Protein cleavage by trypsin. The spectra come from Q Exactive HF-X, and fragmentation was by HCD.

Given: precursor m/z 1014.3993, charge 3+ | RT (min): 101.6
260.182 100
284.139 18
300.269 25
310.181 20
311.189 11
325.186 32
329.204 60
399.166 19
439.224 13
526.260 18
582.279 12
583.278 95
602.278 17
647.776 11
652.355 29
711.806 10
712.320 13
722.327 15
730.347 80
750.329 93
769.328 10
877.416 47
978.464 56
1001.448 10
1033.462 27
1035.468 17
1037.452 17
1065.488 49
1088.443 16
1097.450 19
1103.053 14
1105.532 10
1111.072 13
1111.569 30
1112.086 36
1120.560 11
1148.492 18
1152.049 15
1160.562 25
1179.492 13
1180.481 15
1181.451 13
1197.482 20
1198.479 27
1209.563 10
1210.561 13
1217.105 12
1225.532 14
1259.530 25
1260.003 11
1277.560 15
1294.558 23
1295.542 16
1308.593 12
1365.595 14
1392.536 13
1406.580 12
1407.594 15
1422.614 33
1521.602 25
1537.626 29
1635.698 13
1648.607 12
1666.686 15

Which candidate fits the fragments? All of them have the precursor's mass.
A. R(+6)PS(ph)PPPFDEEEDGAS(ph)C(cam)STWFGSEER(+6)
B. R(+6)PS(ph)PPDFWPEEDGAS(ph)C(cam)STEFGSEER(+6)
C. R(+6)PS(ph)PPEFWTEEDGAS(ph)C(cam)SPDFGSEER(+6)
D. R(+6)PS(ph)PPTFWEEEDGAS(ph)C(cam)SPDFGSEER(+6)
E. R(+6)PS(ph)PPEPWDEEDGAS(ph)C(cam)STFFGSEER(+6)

E, R(+6)PS(ph)PPEPWDEEDGAS(ph)C(cam)STFFGSEER(+6).

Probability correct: 0.99
Assigned peaks:
y2 +ER(+6): 310.181
y3 +E: 439.224
y4 +S: 526.260
y5 +G: 583.278
y6 +F: 730.347
y7 +F: 877.416
y8 +T: 978.464
y9 +S: 1065.488
y10 +C(cam): 1225.532
y11 +S(ph): 1392.536
b2 +R(+6)P: 260.182
b6: 750.329
b8 +PW: 1033.462
b9 +D: 1148.492
b11 +EE: 1406.580
b12 +D: 1521.602
y11-H3PO4: 1294.558
y11-H3PO4(2+): 647.776
y12-H3PO4: 1365.595
y13-H3PO4: 1422.614
y13-H3PO4(2+): 711.806
y14-H3PO4: 1537.626
y14-H3PO4(2+): 769.328
y15-H3PO4: 1666.686
y19-H3PO4(2+): 1097.450
b3-H3PO4: 329.204
b6-H3PO4: 652.355
b10-H2O: 1259.530
b11-H3PO4: 1308.593
b12-H3PO4(2+): 712.320
internal-PW: 284.139
internal-PWD: 399.166
b11+i: 1407.594